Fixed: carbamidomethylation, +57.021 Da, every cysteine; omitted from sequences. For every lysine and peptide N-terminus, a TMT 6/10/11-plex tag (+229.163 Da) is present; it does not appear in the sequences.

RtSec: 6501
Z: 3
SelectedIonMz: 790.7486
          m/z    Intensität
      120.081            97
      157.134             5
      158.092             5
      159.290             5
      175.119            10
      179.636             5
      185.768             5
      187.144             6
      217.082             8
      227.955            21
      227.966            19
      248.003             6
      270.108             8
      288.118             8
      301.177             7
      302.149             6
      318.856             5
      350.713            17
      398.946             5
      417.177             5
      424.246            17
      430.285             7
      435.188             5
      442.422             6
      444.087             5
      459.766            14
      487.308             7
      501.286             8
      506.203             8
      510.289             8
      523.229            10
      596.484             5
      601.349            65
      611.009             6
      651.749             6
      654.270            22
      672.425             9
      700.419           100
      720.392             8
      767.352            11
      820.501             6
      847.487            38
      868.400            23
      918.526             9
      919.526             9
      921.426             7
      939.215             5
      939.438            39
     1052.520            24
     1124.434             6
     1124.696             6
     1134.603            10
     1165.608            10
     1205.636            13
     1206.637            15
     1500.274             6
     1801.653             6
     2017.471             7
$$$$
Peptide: TVGNVFATDAILATIMCSTR [confident]
Formula: C99[13C]4H173N26[15N]O32S2; Calculated monoisotopic mass: 2369.2286 Da; Matched intensity: 71%; Backbone bonds with an ion: 15 of 19; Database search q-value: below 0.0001; Source protein: Eukaryotic translation initiation factor 3 subunit D-1 (eIF3d1, Q9VCK0); Position in protein: 247-266; Protein's organism: Drosophila melanogaster; Stretches of unproven order: T1-V2, T8-D9, C17-T19
Matched peaks: 120.081 (imm F), 158.092 (y1-NH3), 175.119 (y1), 217.082 (TD internal), 270.108 (ATD-H2O internal), 288.118 (ATD internal), 430.285 (b2), 435.188 (FATD internal), 487.308 (b3), 506.203 (y4-NH3), 523.229 (y4), 601.349 (b4), 654.270 (y5), 672.425 (a5), 700.419 (b5), 767.352 (y6), 847.487 (b6), 868.400 (y7), 918.526 (b7), 919.526 (b7 isotope), 921.426 (y8-H2O), 939.438 (y8), 1052.520 (y9), 1134.603 (b9), 1165.608 (y10), 1205.636 (b10), 1206.637 (b10 isotope)

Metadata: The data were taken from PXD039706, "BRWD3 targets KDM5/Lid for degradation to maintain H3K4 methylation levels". Sample origin: Drosophila melanogaster. Experimental condition: material: embryos; time: 18-24 h after egg laying; extract: anti-HA immunoprecipitation; mixed conditions: BRWD3-HA IP and Oregon-R control IP, 3 replicates each. Protein digestion was performed with trypsin. Fragmentation was carried out by HCD, with Orbitrap Fusion as the instrument.